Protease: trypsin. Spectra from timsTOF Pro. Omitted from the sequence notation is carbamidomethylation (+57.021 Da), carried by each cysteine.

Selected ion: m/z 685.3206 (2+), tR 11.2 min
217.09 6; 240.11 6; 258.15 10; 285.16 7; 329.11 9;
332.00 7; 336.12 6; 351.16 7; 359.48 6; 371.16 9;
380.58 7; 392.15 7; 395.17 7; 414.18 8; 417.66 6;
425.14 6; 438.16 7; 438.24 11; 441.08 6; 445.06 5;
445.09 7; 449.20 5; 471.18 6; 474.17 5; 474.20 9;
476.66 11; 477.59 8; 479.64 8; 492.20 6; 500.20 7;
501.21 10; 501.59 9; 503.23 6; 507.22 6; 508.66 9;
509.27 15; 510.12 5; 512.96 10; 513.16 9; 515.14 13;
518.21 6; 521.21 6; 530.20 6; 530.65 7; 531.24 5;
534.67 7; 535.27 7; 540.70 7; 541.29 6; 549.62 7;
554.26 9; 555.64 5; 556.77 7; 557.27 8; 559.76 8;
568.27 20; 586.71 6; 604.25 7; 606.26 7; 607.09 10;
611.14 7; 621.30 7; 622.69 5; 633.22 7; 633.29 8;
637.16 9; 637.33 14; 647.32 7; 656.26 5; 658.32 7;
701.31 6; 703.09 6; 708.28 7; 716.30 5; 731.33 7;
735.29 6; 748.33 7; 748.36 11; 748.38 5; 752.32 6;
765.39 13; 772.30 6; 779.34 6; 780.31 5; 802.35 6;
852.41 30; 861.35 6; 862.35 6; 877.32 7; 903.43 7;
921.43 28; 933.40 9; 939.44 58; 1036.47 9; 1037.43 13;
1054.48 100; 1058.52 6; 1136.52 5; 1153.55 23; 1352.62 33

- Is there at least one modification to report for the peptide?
  Modifications to report: none.

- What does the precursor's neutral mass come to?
  The neutral mass is 1368.627 Da, from (m/z − 1.00728) × 2.

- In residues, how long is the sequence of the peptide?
  12 amino acid residues.

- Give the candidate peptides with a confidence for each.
  DTVDSSQQAYQK
ID confidence: 0.90
Other candidates: none

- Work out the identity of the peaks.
  m/z 217.09: b2
m/z 258.15: y2-NH3
m/z 438.24: y3
m/z 500.20: b5-H2O
m/z 509.27: y4
m/z 518.21: b5
m/z 568.27: y10-H2O 2+
m/z 637.33: y5
m/z 748.36: y6-NH3
m/z 765.39: y6
m/z 852.41: y7
m/z 861.35: b8
m/z 862.35: b8 isotope
m/z 921.43: y8-H2O
m/z 939.44: y8
m/z 1036.47: y9-H2O
m/z 1037.43: y9-NH3
m/z 1054.48: y9
m/z 1136.52: y10-NH3
m/z 1153.55: y10

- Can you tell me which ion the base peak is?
  m/z 1054.48: y9, the last 9 residues (DSSQQAYQK), charge 1+.

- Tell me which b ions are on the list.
  b2, b5 and b8.